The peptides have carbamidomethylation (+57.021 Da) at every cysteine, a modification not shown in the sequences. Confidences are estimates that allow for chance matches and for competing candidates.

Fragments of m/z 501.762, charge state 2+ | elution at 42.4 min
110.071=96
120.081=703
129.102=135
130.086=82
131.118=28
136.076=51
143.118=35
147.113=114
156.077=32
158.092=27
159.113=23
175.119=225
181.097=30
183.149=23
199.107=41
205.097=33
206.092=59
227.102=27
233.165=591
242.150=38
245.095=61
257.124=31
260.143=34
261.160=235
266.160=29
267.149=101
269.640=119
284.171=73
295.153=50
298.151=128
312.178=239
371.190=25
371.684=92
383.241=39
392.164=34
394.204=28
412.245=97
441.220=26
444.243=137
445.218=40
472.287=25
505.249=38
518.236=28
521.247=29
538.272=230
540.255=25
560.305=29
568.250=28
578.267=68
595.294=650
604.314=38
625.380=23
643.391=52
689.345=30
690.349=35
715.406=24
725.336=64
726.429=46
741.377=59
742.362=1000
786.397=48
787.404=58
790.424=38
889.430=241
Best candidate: LFFGPQ[Deamidated]HR (secure, 99%)
PTMs: deamidation on Q6; Molecular formula: C48H67N13O11; Monoisotopic mass: 1001.5083 Da; Protein: Fermitin family homolog 3 (FERMT3, Q86UX7); Location: 91-98; Taxon: Homo sapiens; Order not shown by the fragments: none
Fragment matches: [(110.071, "imm. H"), (120.081, "imm. F"), (158.092, "y1-NH3"), (175.119, "y1"), (199.107, "internal PQ[Deamidated]-CO"), (205.097, "internal FG"), (227.102, "internal PQ[Deamidated]"), (233.165, "a2"), (261.160, "b2"), (269.640, "y4++"), (295.153, "y2-NH3"), (298.151, "y5++"), (312.178, "y2"), (371.684, "y6++"), (441.220, "y3"), (445.218, "y7++"), (521.247, "y4-NH3"), (538.272, "y4"), (578.267, "y5-NH3"), (595.294, "y5"), (725.336, "y6-NH3"), (742.362, "y6"), (889.430, "y7")]

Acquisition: The sample was sourced from Homo sapiens. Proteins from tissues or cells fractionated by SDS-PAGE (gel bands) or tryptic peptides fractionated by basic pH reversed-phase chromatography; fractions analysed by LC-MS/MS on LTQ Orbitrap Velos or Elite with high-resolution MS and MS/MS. Recorded for this sample: clinical group: histologically normal; time: adult; material: platelets; extract: SDS-PAGE gel protein fractionation; method: gel fractionation, LTQ Orbitrap Elite; fraction: 08. The protease used was trypsin. For these spectra the fragmentation method was HCD.